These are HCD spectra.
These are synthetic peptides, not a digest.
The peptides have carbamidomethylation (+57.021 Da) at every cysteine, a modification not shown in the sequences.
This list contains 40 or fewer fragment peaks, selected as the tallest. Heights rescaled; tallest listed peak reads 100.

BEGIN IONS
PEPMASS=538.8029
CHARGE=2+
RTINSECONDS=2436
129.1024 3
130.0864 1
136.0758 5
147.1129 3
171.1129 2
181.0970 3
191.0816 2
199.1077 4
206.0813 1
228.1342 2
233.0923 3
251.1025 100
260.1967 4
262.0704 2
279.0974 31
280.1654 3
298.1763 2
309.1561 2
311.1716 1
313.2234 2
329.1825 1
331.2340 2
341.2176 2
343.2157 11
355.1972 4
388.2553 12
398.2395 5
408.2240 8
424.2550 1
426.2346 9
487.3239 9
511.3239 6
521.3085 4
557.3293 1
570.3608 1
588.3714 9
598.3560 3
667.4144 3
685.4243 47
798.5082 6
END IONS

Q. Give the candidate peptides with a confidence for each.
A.
* DYLPTVGALK (prob. 99%)

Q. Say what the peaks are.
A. 251.1025 a2, 685.4243 y7, 279.0974 b2, 388.2553 y4, 343.2157 y7++, 426.2346 internal-PTVGA, 487.3239 y5, 588.3714 y6, 798.5082 y8, 136.0758 immonium Y, 199.1077 internal-PT, 260.1967 y2, 355.1972 internal-PTVG, 147.1129 y1, 280.1654 internal-PTV-H2O, 181.0970 internal-PT-H2O, 667.4144 y7-H2O, 129.1024 y1-H2O, 331.2340 y3, 228.1342 internal-VGA, 171.1129 internal-PT-CO, 341.2176 internal-VGAL, 313.2234 y3-H2O, 298.1763 internal-PTV, 329.1825 internal-TVGA, 570.3608 y6-H2O, 130.0864 y1-NH3

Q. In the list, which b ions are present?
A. b2.

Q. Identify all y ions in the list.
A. y1, y2, y3, y4, y5, y6, y7 and y8.